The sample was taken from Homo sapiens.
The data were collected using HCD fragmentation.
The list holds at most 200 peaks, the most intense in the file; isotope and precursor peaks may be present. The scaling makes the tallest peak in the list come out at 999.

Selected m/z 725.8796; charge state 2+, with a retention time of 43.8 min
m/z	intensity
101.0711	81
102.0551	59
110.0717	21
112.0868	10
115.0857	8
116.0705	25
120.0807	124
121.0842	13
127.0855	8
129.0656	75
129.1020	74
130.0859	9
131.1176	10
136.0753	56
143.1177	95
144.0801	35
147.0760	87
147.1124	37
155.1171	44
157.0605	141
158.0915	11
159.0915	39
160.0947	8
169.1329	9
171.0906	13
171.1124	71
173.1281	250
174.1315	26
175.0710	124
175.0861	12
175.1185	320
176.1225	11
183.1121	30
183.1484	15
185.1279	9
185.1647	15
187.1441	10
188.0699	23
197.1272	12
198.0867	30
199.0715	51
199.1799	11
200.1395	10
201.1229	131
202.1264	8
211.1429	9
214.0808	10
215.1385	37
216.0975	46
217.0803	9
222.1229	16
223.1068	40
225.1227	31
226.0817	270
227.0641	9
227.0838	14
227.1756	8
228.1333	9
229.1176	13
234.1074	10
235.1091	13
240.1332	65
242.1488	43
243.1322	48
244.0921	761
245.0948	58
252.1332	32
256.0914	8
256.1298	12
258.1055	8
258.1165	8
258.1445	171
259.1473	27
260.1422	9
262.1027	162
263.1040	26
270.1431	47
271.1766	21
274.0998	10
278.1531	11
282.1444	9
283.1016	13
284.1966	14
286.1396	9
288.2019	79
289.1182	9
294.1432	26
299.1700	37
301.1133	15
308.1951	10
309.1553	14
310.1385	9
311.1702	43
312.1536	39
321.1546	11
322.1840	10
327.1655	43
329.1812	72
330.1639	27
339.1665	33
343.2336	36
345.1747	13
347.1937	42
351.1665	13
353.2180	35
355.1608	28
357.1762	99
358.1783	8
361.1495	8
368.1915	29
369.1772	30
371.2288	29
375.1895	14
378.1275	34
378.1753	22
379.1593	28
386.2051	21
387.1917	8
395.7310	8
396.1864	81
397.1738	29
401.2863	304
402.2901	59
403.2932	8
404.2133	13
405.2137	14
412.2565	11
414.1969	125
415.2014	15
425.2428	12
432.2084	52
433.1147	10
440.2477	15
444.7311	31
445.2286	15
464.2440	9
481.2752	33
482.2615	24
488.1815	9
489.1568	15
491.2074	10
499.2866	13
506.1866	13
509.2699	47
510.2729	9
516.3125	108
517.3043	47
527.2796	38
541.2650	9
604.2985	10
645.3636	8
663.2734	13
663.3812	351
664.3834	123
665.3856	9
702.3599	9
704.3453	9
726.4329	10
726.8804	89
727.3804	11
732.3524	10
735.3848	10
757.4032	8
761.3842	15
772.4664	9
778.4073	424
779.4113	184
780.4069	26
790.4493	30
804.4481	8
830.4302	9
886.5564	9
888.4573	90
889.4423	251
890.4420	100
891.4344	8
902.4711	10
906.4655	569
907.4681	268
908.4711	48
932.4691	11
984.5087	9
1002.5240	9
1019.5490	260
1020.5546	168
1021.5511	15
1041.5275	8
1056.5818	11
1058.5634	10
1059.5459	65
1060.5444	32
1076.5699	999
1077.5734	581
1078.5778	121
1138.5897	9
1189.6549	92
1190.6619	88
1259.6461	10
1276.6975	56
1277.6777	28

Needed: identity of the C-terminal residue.
Arginine, symbol R.

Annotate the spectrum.
y1 +R 175.1185
y2 +L 288.2019
y3 +L 401.2863
y4 +D 516.3125
y5 +F 663.3812
y6 +D 778.4073
y7 +Q 906.4655
y8 +L 1019.5490
y9 +G 1076.5699
y10 +L 1189.6549
y11 +S 1276.6975
b2 +SS 175.0710
b3 +S 262.1027
b4 +L 375.1895
b5 +G 432.2084
y1-NH3 158.0915
y2-NH3 271.1766
y4-NH3 499.2866
y6-NH3 761.3842
y7-H2O 888.4573
y7-NH3 889.4423
y7-H2O^2 444.7311
y8-NH3 1002.5240
y9-H2O 1058.5634
y9-NH3 1059.5459
b2-H2O 157.0605
b3-H2O 244.0921
b4-H2O 357.1762
b5-H2O 414.1969
b6-H2O 527.2796
a2 147.0760
a3 234.1074
a4 347.1937
a5 404.2133
int(LG-CO) 143.1177
int(LG) 171.1124
int(SL-CO) 173.1281
int(SL-H2O) 183.1121
int(LL-CO) 199.1799
int(SL) 201.1229
int(LL) 227.1756
int(DL) 229.1176
int(DF-CO) 235.1091
int(SLG-H2O) 240.1332
int(LQ) 242.1488
int(SLG) 258.1445
int(DF) 263.1040
int(LGL) 284.1966
int(GLQ) 299.1700
int(SSLG) 345.1747
int(SLGL) 371.2288
int(DFD) 378.1275
int(LGLQ) 412.2565
int(QDFD) 506.1866
imm(Q) 101.0711
imm(R-NH3) 112.0868
imm(F) 120.0807
imm(F) isotope 121.0842
int(SL-CO) isotope 174.1315
y1 isotope 176.1225
int(SL) isotope 202.1264
b3-H2O isotope 245.0948
int(SLG) isotope 259.1473
b4-H2O isotope 358.1783
y3 isotope 402.2901
y3 2nd isotope 403.2932
b5-H2O isotope 415.2014
y7-H2O^2 isotope 445.2286
y5 isotope 664.3834
y5 2nd isotope 665.3856
y6 isotope 779.4113
y7-NH3 isotope 890.4420
y7 isotope 907.4681
y7 2nd isotope 908.4711
y8 isotope 1020.5546
y8 2nd isotope 1021.5511
y9-NH3 isotope 1060.5444
y9 isotope 1077.5734
y9 2nd isotope 1078.5778
y10 isotope 1190.6619

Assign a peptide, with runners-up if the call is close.
1. SSSLGLQDFDLLR (99%)

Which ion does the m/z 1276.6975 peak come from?
The ion y11 gives the peak at m/z 1276.6975; it corresponds to the last 11 residues (SLGLQDFDLLR), charge 1+.

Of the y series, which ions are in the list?
y1, y2, y3, y4, y5, y6, y7, y8, y9, y10 and y11.

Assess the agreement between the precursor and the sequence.
With a calculated m/z of 725.8805, the error comes to -1.2 ppm.